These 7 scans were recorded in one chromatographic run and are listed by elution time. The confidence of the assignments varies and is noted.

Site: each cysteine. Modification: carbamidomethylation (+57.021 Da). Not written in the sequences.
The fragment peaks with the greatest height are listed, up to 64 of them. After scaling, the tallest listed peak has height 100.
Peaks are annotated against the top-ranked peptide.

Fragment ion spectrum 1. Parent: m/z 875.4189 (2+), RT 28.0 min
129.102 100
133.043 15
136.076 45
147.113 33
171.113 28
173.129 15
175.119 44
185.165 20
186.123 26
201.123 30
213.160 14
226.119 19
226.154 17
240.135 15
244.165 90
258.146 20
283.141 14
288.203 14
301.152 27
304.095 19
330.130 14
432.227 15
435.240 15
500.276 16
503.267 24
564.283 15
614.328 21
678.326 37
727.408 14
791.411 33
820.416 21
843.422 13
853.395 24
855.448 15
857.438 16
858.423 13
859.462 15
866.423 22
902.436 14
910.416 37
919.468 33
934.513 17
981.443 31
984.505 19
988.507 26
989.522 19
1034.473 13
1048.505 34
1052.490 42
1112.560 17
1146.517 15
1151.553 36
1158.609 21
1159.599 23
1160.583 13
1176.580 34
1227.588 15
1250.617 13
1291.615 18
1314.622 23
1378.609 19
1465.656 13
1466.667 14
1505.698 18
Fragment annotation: 147.113 = y1 +K | 244.165 = y2 +P | 432.227 = y4 +GM | 503.267 = y5 +A | 859.462 = y9 | 988.507 = y10 +E | 1158.609 = y12 +GI | 186.123 = b2 +GK | 301.152 = b3 +D | 1146.517 = b11 | 129.102 = y1-H2O | 226.154 = y2-H2O | 283.141 = b3-H2O | 1227.588 = b12-H2O | 678.326 = b14-H2O++ | 240.135 = int(SGI-H2O) | 258.146 = int(SGI) | 133.043 = imm C(cam)
Likeliest peptide: GKDECGIESGIVAGMPK via the M+2 peak 99%

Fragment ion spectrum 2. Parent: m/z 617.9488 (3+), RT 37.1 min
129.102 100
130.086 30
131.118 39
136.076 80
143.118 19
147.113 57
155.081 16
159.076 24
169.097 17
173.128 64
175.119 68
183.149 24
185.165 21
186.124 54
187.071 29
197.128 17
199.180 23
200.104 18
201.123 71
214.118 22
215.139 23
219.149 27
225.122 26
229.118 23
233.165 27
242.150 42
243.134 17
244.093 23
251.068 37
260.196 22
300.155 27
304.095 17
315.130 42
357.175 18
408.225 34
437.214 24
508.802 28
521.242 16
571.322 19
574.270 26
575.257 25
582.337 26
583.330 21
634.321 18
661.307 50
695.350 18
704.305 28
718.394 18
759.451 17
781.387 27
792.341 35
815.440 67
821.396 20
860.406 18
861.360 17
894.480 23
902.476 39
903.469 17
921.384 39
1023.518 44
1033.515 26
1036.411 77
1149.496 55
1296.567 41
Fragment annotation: 175.119 = y1 +R | 437.214 = y3 +FD | 574.270 = y4 +H | 661.307 = y5 +S | 792.341 = y6 +M | 921.384 = y7 +E | 1036.411 = y8 +D | 1149.496 = y9 +L | 575.257 = y9++ | 1296.567 = y10 +F | 242.150 = b2 +LQ | 357.175 = b3 +D | 704.305 = y11-NH3++ | 861.360 = y14-NH3++ | 225.122 = b2-NH3 | 315.130 = int(QDA)
Likeliest peptide: LQDAQFLDEMSHFDR 99%

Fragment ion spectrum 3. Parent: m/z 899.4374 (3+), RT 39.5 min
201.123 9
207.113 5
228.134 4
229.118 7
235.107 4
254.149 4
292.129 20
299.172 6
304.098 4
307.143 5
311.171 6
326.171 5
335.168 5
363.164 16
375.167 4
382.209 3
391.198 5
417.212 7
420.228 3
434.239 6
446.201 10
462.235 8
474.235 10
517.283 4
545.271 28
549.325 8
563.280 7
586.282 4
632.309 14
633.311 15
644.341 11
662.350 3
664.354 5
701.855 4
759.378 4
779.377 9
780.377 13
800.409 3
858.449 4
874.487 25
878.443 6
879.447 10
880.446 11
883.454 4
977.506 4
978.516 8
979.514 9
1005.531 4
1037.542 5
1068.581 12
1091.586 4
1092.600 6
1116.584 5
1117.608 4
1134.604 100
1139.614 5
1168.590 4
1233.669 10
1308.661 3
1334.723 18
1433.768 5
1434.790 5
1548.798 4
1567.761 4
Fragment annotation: 1005.531 = y9 | 1168.590 = y10 +Y | 1548.798 = y14
Likeliest peptide: NPFELCGQ[Deamidated]SIPSPVYTSTNSIQVR via the M+1 peak 25%; or N[Deamidated]PFELCGQSIPSPVYTSTNSIQVR via the M+1 peak 20%; or LDDQFFLGKDM[Oxidation]MVAPIVNPGQTSR via the M+1 peak 15%; or NPFELCGQSIPSPVYTSTNSIQVR via the M+2 peak 10%

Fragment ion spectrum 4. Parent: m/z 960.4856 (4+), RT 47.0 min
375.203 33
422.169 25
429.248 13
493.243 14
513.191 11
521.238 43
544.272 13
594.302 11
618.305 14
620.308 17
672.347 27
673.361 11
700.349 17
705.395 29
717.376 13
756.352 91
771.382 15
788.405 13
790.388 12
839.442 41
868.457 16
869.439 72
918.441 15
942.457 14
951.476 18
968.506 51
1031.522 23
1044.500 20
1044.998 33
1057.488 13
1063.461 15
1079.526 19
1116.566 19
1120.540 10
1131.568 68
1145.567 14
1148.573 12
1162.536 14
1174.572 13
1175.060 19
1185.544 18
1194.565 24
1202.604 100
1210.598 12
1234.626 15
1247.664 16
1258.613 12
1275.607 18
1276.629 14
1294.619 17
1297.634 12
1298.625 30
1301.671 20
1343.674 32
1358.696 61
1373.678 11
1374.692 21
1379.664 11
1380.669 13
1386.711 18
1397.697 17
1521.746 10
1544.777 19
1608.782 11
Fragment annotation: 705.395 = y6 | 868.457 = y7 +Y | 1194.565 = y9 +YY | 1379.664 = y11 +GQ | 1608.782 = y13 +TQ | 790.388 = b6 | 918.441 = b7 +Q | 1031.522 = b8 +L | 1145.567 = b9 +N | 1386.711 = b12 +LGA | 1298.625 = b11-NH3 | 1380.669 = y11 isotope
Likeliest peptide: DRNQYLQLNLGAPTTIGMIETQGQYYYPNFVTK via the M+2 peak 90%

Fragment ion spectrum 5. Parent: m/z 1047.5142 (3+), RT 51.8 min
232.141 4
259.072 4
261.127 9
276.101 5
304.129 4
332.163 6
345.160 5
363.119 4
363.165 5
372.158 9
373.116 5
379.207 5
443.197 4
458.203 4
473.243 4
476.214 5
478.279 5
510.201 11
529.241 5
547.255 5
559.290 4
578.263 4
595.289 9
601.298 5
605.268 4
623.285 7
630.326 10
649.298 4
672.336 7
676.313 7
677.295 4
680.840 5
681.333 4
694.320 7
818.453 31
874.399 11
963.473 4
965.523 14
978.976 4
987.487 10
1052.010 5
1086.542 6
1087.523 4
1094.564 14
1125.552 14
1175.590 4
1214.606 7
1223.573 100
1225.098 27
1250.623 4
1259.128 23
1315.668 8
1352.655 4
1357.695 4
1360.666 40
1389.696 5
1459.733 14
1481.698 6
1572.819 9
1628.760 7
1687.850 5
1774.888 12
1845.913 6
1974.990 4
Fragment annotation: 232.141 = y2 +GR | 379.207 = y3 +F | 478.279 = y4 +V | 818.453 = y8 | 965.523 = y9 +F | 1094.564 = y10 +E | 1360.666 = y12 +HE | 680.840 = y12++ | 1459.733 = y13 +V | 1572.819 = y14 +L | 1687.850 = y15 +D | 1774.888 = y16 +S | 1845.913 = y17 +A | 987.487 = y18++ +Q | 1052.010 = y19++ +E | 1125.552 = y20++ +F | 1259.128 = y23++ +APV | 1315.668 = y24++ +L | 363.165 = b3 +FSQ | 510.201 = b4 +M[Oxidation] | 623.285 = b5 +L | 694.320 = b6 +A | 978.976 = y18-NH3++ | 1214.606 = y22-H2O++ | 1250.623 = y23-NH3++ | 345.160 = b3-H2O | 559.290 = b5-CH4SO | 630.326 = b6-CH4SO | 676.313 = b6-H2O | 677.295 = b6-NH3 | 595.289 = a5 | 261.127 = int(M[Oxidation]L) | 276.101 = int(QM[Oxidation]) | 332.163 = int(M[Oxidation]LA) | 473.243 = int(PVFE) | 476.214 = int(SQM[Oxidation]L) | 601.298 = int(PVFEQ) | 672.336 = int(PVFEQA)
Likeliest peptide: FSQM[Oxidation]LAPVFEQASDLVHEEFPSGVVFGR via the M+1 peak 99%

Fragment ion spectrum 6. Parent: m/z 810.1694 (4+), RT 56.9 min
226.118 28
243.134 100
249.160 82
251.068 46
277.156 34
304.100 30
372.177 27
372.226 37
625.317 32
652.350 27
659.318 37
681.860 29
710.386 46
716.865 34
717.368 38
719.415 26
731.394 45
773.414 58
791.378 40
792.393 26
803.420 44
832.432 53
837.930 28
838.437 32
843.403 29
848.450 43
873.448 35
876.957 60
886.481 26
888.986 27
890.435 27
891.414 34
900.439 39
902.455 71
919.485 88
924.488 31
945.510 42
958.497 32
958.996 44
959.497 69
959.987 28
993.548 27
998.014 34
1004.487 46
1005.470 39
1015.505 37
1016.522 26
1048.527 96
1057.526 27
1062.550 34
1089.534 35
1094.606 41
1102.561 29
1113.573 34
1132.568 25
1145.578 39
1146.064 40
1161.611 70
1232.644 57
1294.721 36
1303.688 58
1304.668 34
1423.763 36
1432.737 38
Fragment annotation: 710.386 = y13++ | 803.420 = y14++ +W | 876.957 = y15++ +F | 958.497 = y16++ +Y | 1015.505 = y17++ +N | 1145.578 = y19++ +LM[Oxidation] | 277.156 = b2 +YI | 848.450 = b8 | 1113.573 = y19-CH4SO++ | 1303.688 = b12-H2O | 1304.668 = b12-NH3 | 249.160 = a2 | 958.996 = y16++ isotope | 959.497 = y16++ 2nd isotope
Likeliest peptide: YIATALSQVLM[Oxidation]NYFWFGDSLKDAVSKPR via the M+1 peak 85%

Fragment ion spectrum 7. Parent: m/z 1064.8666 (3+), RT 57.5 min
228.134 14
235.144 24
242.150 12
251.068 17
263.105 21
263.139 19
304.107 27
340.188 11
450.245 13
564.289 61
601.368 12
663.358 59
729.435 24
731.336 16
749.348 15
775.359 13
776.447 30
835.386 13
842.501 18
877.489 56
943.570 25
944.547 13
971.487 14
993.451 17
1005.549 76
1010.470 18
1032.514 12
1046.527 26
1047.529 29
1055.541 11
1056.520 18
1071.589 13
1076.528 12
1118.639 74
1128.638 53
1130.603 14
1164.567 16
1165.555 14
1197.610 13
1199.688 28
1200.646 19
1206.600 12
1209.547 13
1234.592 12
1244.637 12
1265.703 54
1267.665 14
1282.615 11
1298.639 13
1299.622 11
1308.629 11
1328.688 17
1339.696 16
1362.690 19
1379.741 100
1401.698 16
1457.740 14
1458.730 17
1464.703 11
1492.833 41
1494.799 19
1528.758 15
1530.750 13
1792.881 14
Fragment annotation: 601.368 = y5 | 729.435 = y6 +Q | 842.501 = y7 +L | 943.570 = y8 +T | 1128.638 = y10 +GQ | 1199.688 = y11 +A | 1457.740 = y13 +EE | 263.139 = b2 +YV | 1209.547 = b11 | 1165.555 = b22-H2O++ | 235.144 = a2
Likeliest peptide: YVASDAEDEKTPLELAEEAGQTLQAELLR via the M+3 peak 90%

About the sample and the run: The sample under study is from Pocillopora acuta. Conditions of this sample: material: whole larvae (pool of 10); time: stage 4 settler. Proteolysis was carried out with trypsin. Fragmentation: HCD; instrument: Q Exactive HF.